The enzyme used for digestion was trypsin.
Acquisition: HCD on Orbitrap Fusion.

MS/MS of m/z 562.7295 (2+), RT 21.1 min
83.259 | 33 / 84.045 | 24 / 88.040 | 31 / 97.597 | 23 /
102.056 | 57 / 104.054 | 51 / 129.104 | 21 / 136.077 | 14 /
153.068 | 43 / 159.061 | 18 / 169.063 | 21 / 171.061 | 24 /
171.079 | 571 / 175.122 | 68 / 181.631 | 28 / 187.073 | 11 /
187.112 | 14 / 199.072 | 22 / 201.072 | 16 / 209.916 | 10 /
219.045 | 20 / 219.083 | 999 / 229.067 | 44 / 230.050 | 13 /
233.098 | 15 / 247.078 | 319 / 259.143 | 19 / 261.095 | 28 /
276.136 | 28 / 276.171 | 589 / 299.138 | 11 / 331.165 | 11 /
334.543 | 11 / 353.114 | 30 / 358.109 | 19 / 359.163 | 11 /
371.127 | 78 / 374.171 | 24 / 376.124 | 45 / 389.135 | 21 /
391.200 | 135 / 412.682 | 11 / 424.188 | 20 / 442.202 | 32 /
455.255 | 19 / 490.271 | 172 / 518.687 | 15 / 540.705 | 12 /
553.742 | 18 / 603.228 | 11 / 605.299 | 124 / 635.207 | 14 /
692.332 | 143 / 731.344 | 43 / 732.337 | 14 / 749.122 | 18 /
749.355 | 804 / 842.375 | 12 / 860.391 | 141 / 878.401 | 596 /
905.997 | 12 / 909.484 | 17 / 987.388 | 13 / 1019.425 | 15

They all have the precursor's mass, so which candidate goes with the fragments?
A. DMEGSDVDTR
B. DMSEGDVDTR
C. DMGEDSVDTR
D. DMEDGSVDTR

DMEGSDVDTR (A). Count the b and y ions that match: 11 for A, 8 for B, 8 for C and 9 for D.

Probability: 0.99
Fragment matches:
  175.12 y1
  276.17 y2
  391.20 y3
  490.27 y4
  605.30 y5
  692.33 y6
  749.36 y7
  878.40 y8
  247.08 b2
  376.12 b3
  635.21 b6
  259.14 y2-NH3
  374.17 y3-NH3
  731.34 y7-H2O
  860.39 y8-H2O
  229.07 b2-H2O
  358.11 b3-H2O
  88.04 a1
  219.08 a2
  169.06 internal-EG-H2O
  187.07 internal-EG
  233.10 internal-ME-CO
  261.10 internal-ME
  359.16 internal-GSDV
  389.14 internal-EGSD
  84.05 imm. E-H2O
  102.06 imm. E
  104.05 imm. M